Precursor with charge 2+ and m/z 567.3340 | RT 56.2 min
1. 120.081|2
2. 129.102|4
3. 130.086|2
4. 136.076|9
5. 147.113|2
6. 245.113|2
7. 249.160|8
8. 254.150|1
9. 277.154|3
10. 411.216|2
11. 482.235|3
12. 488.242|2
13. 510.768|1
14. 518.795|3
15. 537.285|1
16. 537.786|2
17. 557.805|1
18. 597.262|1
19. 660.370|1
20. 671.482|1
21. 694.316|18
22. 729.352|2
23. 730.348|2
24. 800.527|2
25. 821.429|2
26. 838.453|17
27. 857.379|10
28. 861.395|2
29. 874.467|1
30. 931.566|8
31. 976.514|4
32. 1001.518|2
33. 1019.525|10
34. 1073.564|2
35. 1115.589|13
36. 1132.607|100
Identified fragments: 147.113: y1, 671.482: y6, 800.527: y7, 931.566: y8, 874.467: b8, 129.102: y1-H2O, 130.086: y1-NH3
Call: TTMEKLAVLK
Confidence: 90%
Modifications: none | Matched intensity: 8% | Bond coverage: 5 of 9 | Protein: HEAT repeat-containing protein 5B (HEATR5B, Q9P2D3) | Location: 1415-1424 | Taxon: Homo sapiens | Order not fixed by the main ion series: K5-V8

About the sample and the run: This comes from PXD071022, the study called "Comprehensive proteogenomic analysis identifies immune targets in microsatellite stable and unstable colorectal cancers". Derived from Homo sapiens. Sample conditions: material: primary tumor tissue (colon); clinical group: colorectal adenocarcinoma; extract: HLA class I peptides (W6/32 immunoprecipitation). These peptides were analyzed without prior protease digestion. MS used: Orbitrap Ascend.